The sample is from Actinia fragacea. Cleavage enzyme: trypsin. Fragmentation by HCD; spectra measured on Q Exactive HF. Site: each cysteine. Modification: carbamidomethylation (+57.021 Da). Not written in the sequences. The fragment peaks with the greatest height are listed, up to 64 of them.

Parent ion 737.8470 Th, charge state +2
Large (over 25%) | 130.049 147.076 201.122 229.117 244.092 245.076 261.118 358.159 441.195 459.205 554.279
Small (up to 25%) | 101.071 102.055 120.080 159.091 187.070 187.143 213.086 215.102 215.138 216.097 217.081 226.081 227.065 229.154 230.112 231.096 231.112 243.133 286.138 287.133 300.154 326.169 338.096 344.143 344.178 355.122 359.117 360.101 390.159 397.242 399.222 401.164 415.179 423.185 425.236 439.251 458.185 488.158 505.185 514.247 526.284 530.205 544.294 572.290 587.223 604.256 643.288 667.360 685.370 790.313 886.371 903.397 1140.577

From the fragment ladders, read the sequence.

Precursor m/z = 737.8470, charge = 2+, neutral mass = 1473.679 Da.

y ladder, read from the C-terminal end, beginning with water plus a proton (19.018):
y1 147.076: +128.058 = Q
y2 261.118: +114.042 = N
y3 390.159: +129.041 = E
y4 505.185: +115.026 = D
y5 604.256: +99.071 = V
y7 790.313: +186.057 = possibly A + D, or E + G (order not shown)
y8 903.397: +113.084 = L/I
From the last y ion up to MH+: 571.29 = an unread stretch

For the b series, read from the N-terminus and start from a proton (1.007):
b2 229.117: +228.110 = possibly D + L/I, or E + V, or M + P (order not shown)
b3 358.159: +129.042 = E
b4 459.205: +101.046 = T
b5 572.290: +113.085 = L/I
b6 685.370: +113.080 = L/I

The steps fix <gap 228.110>ETLL<gap 186.057>VDENQ, where a mass stands for residues that they leave open. I and L are not distinguished.

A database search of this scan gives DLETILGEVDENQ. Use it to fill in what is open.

- DL: calculated 228.111, observed 228.110
- GE: calculated 186.064, observed 186.057
Total: 1473.683 Da calculated, 1473.679 Da from the precursor.

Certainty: near certain
Fragment ions: 101.071 immonium Q; 102.055 immonium E; 130.049 y1-NH3; 147.076 y1; 187.070 int(GE); 187.143 int(TI-CO); 201.122 a2; 213.086 int(ET-H2O); 215.102 int(VD); 215.138 int(TI); 217.081 int(DE-CO); 227.065 int(DE-H2O); 229.117 b2; 231.096 int(ET); 243.133 int(LE); 244.092 y2-NH3; 245.076 int(DE); 261.118 y2; 286.138 int(GEV); 300.154 int(LGE); 326.169 int(LET-H2O); 344.143 int(EVD); 344.178 int(LET); 358.159 b3; 359.117 int(DEN); 390.159 y3; 399.222 int(LGEV); 401.164 int(GEVD); 441.195 b4-H2O; 458.185 int(VDEN); 459.205 b4; 488.158 y4-NH3; 505.185 y4; 544.294 a5; 554.279 b5-H2O; 572.290 b5; 587.223 y5-NH3; 604.256 y5; 667.360 b6-H2O; 685.370 b6; 790.313 y7; 886.371 y8-NH3; 903.397 y8